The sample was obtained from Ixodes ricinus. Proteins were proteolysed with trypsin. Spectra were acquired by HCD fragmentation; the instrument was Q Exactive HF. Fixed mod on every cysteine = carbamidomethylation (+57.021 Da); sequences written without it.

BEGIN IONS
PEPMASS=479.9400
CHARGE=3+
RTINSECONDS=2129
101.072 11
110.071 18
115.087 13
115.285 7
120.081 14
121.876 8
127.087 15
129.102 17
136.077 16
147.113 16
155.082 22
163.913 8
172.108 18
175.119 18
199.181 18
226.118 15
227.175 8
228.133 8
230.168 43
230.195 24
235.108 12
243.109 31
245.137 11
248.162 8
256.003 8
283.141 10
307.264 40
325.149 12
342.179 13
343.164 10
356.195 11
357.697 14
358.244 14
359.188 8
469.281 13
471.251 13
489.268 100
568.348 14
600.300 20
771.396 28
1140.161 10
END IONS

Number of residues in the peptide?
Its length is 14 residues.

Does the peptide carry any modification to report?
No, nothing to report.

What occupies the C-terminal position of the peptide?
Lysine (K)

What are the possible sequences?
LLNQVVGPQPGSTK
Probability correct: 0.99
Close rivals: n/a

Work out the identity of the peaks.
- 489.268: y(5)
- 771.396: y(8)
- 600.300: y(6)-NH3
- 199.181: a(2)
- 129.102: y(1)-H2O
- 147.113: y(1)
- 568.348: b(5)
- 357.697: y(7) 2+
- 342.179: int(NQV)
- 471.251: y(5)-H2O
- 469.281: b(4)
- 245.137: y(5) 2+
- 101.072: immonium Q
- 356.195: int(LNQ)
- 343.164: int(PGST)
- 283.141: int(GPQ)
- 227.175: b(2)
- 248.162: y(2)

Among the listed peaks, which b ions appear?
b2, b4 and b5.